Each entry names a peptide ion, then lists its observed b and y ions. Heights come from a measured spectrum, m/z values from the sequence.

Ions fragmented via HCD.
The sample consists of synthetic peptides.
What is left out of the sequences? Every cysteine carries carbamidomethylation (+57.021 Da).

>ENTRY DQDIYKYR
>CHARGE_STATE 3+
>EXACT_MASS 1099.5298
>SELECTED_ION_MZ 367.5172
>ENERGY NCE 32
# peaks
picco 175.119 int. 42.99 <y1>
picco 233.642 int. 11.00 <y3^2>
picco 244.093 int. 8.00 <b2>
picco 315.174 int. 48.00 <y4^2>
picco 338.182 int. 100.00 <y2>
picco 359.120 int. 6.00 <b3>
picco 371.716 int. 9.00 <y5^2>
picco 429.229 int. 8.00 <y6^2>
picco 466.277 int. 66.99 <y3>
picco 629.341 int. 73.00 <y4>
picco 742.425 int. 5.00 <y5>
picco 857.452 int. 2.00 <y6>
$$$$

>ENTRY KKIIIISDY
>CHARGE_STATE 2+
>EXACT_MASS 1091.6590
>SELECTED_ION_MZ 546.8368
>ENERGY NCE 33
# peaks
picco 182.081 int. 100.00 <y1>
picco 242.186 int. 3.00 <b4^2>
picco 257.197 int. 15.00 <b2>
picco 297.108 int. 58.01 <y2>
picco 298.728 int. 4.00 <b5^2>
picco 355.270 int. 10.00 <b6^2>
picco 370.281 int. 24.00 <b3>
picco 384.140 int. 18.01 <y3>
picco 398.786 int. 1.00 <b7^2>
picco 456.300 int. 11.00 <b8^2>
picco 483.365 int. 37.01 <b4>
picco 497.224 int. 7.00 <y4>
picco 596.449 int. 71.00 <b5>
picco 610.308 int. 2.00 <y5>
picco 709.533 int. 46.00 <b6>
picco 796.565 int. 16.00 <b7>
picco 911.592 int. 26.00 <b8>
$$$$

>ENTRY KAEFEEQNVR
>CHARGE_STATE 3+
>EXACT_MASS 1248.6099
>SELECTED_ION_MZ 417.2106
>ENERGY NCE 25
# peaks
picco 175.119 int. 39.99 <y1>
picco 194.619 int. 1.00 <y3^2>
picco 200.139 int. 11.00 <b2>
picco 258.648 int. 5.00 <y4^2>
picco 274.187 int. 33.01 <y2>
picco 303.150 int. 2.00 <b5^2>
picco 323.169 int. 2.00 <y5^2>
picco 329.182 int. 35.01 <b3>
picco 367.671 int. 1.00 <b6^2>
picco 388.230 int. 100.00 <y3>
picco 476.250 int. 68.02 <b4>
picco 516.289 int. 75.98 <y4>
picco 605.293 int. 56.98 <b5>
picco 645.331 int. 33.01 <y5>
picco 734.336 int. 20.00 <b6>
picco 862.394 int. 4.00 <b7>
picco 976.437 int. 1.00 <b8>
$$$$

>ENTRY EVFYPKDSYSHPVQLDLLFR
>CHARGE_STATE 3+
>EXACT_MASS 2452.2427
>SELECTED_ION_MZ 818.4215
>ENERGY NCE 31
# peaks
picco 175.119 int. 8.00 <y1>
picco 229.118 int. 41.99 <b2>
picco 322.187 int. 4.00 <y2>
picco 376.187 int. 33.01 <b3>
picco 435.271 int. 3.00 <y3>
picco 539.250 int. 3.00 <b4>
picco 548.355 int. 25.00 <y4>
picco 550.827 int. 22.00 <y9^2>
picco 619.356 int. 4.00 <y10^2>
picco 663.382 int. 11.00 <y5>
picco 677.309 int. 5.00 <b11^2>
picco 776.466 int. 15.00 <y6>
picco 787.920 int. 9.00 <y13^2>
picco 839.399 int. 4.00 <b14^2>
picco 845.433 int. 14.00 <y14^2>
picco 879.425 int. 3.00 <b7>
picco 904.525 int. 35.01 <y7>
picco 909.481 int. 9.00 <y15^2>
picco 953.455 int. 3.00 <b16^2>
picco 958.007 int. 100.00 <y16^2>
picco 1003.594 int. 14.00 <y8>
picco 1039.539 int. 15.00 <y17^2>
picco 1100.646 int. 81.98 <y9>
picco 1113.073 int. 12.00 <y18^2>
picco 1216.552 int. 6.00 <b10>
picco 1237.705 int. 7.00 <y10>
picco 1324.737 int. 5.00 <y11>
picco 1353.611 int. 7.00 <b11>
picco 1574.833 int. 1.00 <y13>
$$$$

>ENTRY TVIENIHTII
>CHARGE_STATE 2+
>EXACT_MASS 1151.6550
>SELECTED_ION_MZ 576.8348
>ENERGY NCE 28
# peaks
picco 132.102 int. 9.00 <y1>
picco 201.123 int. 100.00 <b2>
picco 245.186 int. 3.00 <y2>
picco 314.207 int. 8.00 <b3>
picco 404.222 int. 2.00 <b7^2>
picco 443.250 int. 3.00 <b4>
picco 454.745 int. 8.00 <b8^2>
picco 476.777 int. 10.00 <y8^2>
picco 483.293 int. 20.00 <y4>
picco 511.287 int. 1.00 <b9^2>
picco 557.293 int. 1.00 <b5>
picco 596.377 int. 4.00 <y5>
picco 670.377 int. 2.00 <b6>
picco 710.420 int. 17.00 <y6>
picco 807.436 int. 2.00 <b7>
picco 839.462 int. 37.99 <y7>
picco 908.484 int. 5.00 <b8>
picco 952.546 int. 93.99 <y8>
picco 1021.568 int. 2.00 <b9>
picco 1051.615 int. 1.00 <y9>
$$$$

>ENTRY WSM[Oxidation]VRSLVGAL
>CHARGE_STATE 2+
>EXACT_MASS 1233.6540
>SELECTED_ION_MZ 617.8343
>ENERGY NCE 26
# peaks
picco 132.102 int. 77.49 <y1>
picco 203.139 int. 57.52 <y2>
picco 260.160 int. 45.00 <y3>
picco 274.119 int. 17.50 <b2>
picco 359.229 int. 22.50 <y4>
picco 438.723 int. 25.00 <b7^2>
picco 488.258 int. 17.50 <b8^2>
picco 516.768 int. 45.00 <b9^2>
picco 552.287 int. 39.99 <b10^2>
picco 676.324 int. 10.00 <b5>
picco 715.446 int. 20.00 <y7>
picco 763.356 int. 7.50 <b6>
picco 814.515 int. 17.50 <y8>
picco 876.440 int. 37.50 <b7>
picco 961.550 int. 35.01 <y9>
picco 975.508 int. 100.00 <b8>
picco 1032.530 int. 45.00 <b9>
picco 1048.582 int. 39.99 <y10>
picco 1103.567 int. 47.51 <b10>
$$$$

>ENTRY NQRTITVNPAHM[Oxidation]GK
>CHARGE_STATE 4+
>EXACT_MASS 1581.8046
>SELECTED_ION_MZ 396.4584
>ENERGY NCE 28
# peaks
picco 147.113 int. 9.00 <y1>
picco 200.109 int. 2.00 <b3^2>
picco 204.134 int. 2.00 <y2>
picco 243.109 int. 3.00 <b2>
picco 244.618 int. 3.00 <y4^2>
picco 250.632 int. 14.00 <b4^2>
picco 280.136 int. 2.00 <y5^2>
picco 324.164 int. 7.00 <y9^3>
picco 328.663 int. 75.00 <y6^2>
picco 351.170 int. 17.00 <y3>
picco 385.684 int. 77.00 <y7^2>
picco 399.210 int. 11.00 <b3>
picco 435.219 int. 22.00 <y8^2>
picco 447.575 int. 6.00 <y12^3>
picco 464.254 int. 7.00 <b8^2>
picco 485.742 int. 50.98 <y9^2>
picco 488.229 int. 49.00 <y4>
picco 490.261 int. 3.00 <y13^3>
picco 500.258 int. 37.99 <b4>
picco 542.284 int. 7.00 <y10^2>
picco 559.266 int. 18.99 <y5>
picco 613.342 int. 10.00 <b5>
picco 656.318 int. 100.00 <y6>
picco 714.389 int. 11.00 <b6>
picco 770.361 int. 46.00 <y7>
picco 813.458 int. 9.00 <b7>
$$$$

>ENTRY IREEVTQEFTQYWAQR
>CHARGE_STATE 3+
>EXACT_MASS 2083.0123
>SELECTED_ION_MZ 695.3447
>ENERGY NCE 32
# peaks
picco 175.119 int. 25.00 <y1>
picco 270.192 int. 2.00 <b2>
picco 303.178 int. 16.00 <y2>
picco 364.701 int. 7.00 <b6^2>
picco 374.215 int. 46.00 <y3>
picco 428.730 int. 4.00 <b7^2>
picco 493.251 int. 18.01 <b8^2>
picco 528.278 int. 27.00 <b4>
picco 560.294 int. 77.00 <y4>
picco 617.309 int. 11.00 <b10^2>
picco 627.346 int. 49.00 <b5>
picco 681.338 int. 3.00 <b11^2>
picco 723.357 int. 100.00 <y5>
picco 728.394 int. 27.00 <b6>
picco 851.416 int. 56.01 <y6>
picco 856.452 int. 48.00 <b7>
picco 952.464 int. 74.02 <y7>
picco 985.495 int. 93.02 <b8>
picco 1099.532 int. 30.00 <y8>
picco 1132.563 int. 21.00 <b9>
picco 1228.575 int. 17.00 <y9>
picco 1233.611 int. 8.00 <b10>
picco 1361.670 int. 10.00 <b11>
$$$$

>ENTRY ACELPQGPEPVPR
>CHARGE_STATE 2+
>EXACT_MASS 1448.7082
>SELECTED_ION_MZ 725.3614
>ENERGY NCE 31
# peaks
picco 175.119 int. 3.00 <y1>
picco 232.075 int. 21.00 <b2>
picco 272.172 int. 12.00 <y2>
picco 361.118 int. 37.01 <b3>
picco 468.293 int. 9.00 <y4>
picco 474.202 int. 6.00 <b4>
picco 488.764 int. 16.00 <y9^2>
picco 545.306 int. 3.00 <y10^2>
picco 694.388 int. 8.00 <y6>
picco 751.410 int. 17.00 <y7>
picco 879.468 int. 5.00 <y8>
picco 976.521 int. 100.00 <y9>
picco 1089.605 int. 7.00 <y10>
picco 1218.648 int. 8.00 <y11>
$$$$

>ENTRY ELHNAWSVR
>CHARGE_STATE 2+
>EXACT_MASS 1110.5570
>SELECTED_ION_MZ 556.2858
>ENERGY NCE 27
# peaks
picco 175.119 int. 7.93 <y1>
picco 283.140 int. 11.11 <b5^2>
picco 361.219 int. 9.52 <y3>
picco 380.193 int. 20.63 <b3>
picco 435.222 int. 100.00 <y7^2>
picco 491.764 int. 15.87 <y8^2>
picco 494.236 int. 4.76 <b4>
picco 565.273 int. 4.76 <b5>
picco 618.336 int. 25.39 <y5>
picco 732.379 int. 52.39 <y6>
picco 869.438 int. 19.04 <y7>
$$$$

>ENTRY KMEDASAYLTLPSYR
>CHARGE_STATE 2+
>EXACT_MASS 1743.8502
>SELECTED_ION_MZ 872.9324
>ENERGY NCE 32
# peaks
picco 175.119 int. 31.96 <y1>
picco 260.143 int. 13.40 <b2>
picco 338.182 int. 4.12 <y2>
picco 389.185 int. 19.58 <b3>
picco 425.214 int. 5.15 <y3>
picco 504.212 int. 23.70 <b4>
picco 505.237 int. 32.99 <b9^2>
picco 522.267 int. 100.00 <y4>
picco 575.249 int. 12.37 <b5>
picco 635.351 int. 27.83 <y5>
picco 662.281 int. 4.12 <b6>
picco 733.319 int. 18.56 <b7>
picco 736.399 int. 57.73 <y6>
picco 849.483 int. 58.73 <y7>
picco 896.382 int. 14.43 <b8>
picco 1009.466 int. 10.30 <b9>
picco 1012.546 int. 75.24 <y8>
picco 1083.583 int. 57.73 <y9>
picco 1170.615 int. 96.88 <y10>
picco 1223.598 int. 10.30 <b11>
picco 1241.652 int. 65.98 <y11>
picco 1356.679 int. 48.44 <y12>
picco 1485.722 int. 61.85 <y13>
picco 1616.762 int. 40.19 <y14>
$$$$

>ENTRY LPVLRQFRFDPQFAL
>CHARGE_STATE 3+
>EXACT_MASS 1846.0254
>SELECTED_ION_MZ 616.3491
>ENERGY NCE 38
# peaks
picco 132.102 int. 17.00 <y1>
picco 203.139 int. 10.00 <y2>
picco 211.144 int. 2.00 <b2>
picco 310.213 int. 1.00 <b3>
picco 505.817 int. 2.00 <b8^2>
picco 636.864 int. 100.00 <b10^2>
picco 685.391 int. 8.00 <b11^2>
picco 749.420 int. 49.00 <b12^2>
picco 822.954 int. 10.00 <b13^2>
picco 858.473 int. 3.00 <b14^2>
picco 867.478 int. 2.00 <y14^2>
$$$$

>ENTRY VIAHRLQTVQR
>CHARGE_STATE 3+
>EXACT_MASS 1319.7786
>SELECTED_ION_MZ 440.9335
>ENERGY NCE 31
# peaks
picco 175.119 int. 5.00 <y1>
picco 213.160 int. 5.00 <b2>
picco 450.772 int. 4.00 <y7^2>
picco 503.294 int. 2.00 <y4>
picco 519.302 int. 16.00 <y8^2>
picco 554.820 int. 100.00 <y9^2>
picco 611.362 int. 20.00 <y10^2>
picco 631.352 int. 1.00 <y5>
picco 744.436 int. 2.00 <y6>
$$$$

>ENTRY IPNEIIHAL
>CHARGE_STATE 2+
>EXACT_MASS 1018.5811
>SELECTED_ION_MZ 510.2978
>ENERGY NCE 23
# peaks
picco 203.139 int. 3.78 <y2>
picco 211.144 int. 3.78 <b2>
picco 340.198 int. 3.78 <y3>
picco 409.232 int. 11.32 <b7^2>
picco 444.751 int. 15.10 <b8^2>
picco 453.282 int. 5.66 <y4>
picco 453.756 int. 100.00 <y8^2>
picco 566.366 int. 1.89 <y5>
picco 680.398 int. 1.89 <b6>
picco 695.409 int. 1.89 <y6>
picco 809.452 int. 9.44 <y7>
picco 817.457 int. 1.89 <b7>
picco 906.504 int. 9.44 <y8>
$$$$